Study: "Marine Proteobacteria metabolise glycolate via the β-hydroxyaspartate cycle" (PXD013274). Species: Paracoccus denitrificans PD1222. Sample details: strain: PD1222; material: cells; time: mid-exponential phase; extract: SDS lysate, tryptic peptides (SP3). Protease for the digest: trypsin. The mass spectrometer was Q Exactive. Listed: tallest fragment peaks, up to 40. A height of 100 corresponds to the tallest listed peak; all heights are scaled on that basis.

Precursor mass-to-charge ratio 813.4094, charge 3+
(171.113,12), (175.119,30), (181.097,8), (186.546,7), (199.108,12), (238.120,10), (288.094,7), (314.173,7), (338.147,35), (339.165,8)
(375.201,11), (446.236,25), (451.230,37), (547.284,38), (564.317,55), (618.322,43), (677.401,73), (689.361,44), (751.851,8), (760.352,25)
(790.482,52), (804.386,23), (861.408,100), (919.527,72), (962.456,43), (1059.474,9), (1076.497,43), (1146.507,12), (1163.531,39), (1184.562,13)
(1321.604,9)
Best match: EAHLLLIEPTGTSNTGDAATAAER, firm
Calculated mass: 2437.2085 Da
Explained intensity: 93%
Cleavages seen: 18 of 23
Taxon: Paracoccus denitrificans
Observed mass: 2437.206 Da
Order not fixed by the main ion series: E1-H3, P9-T10, G11-T12, A22-E23
Fragment matches:
int. PT-CO: 171.113
y1: 175.119
int. PT-H2O: 181.097
int. PT: 199.108
b3: 338.147
y3: 375.201
y4: 446.236
b4: 451.230
y5: 547.284
b5: 564.317
y6: 618.322
b6: 677.401
y7: 689.361
y16++: 760.352
b7: 790.482
y8: 804.386
y9: 861.408
b8: 919.527
y10: 962.456
y11-NH3: 1059.474
y11: 1076.497
y12-NH3: 1146.507
y12: 1163.531
y14: 1321.604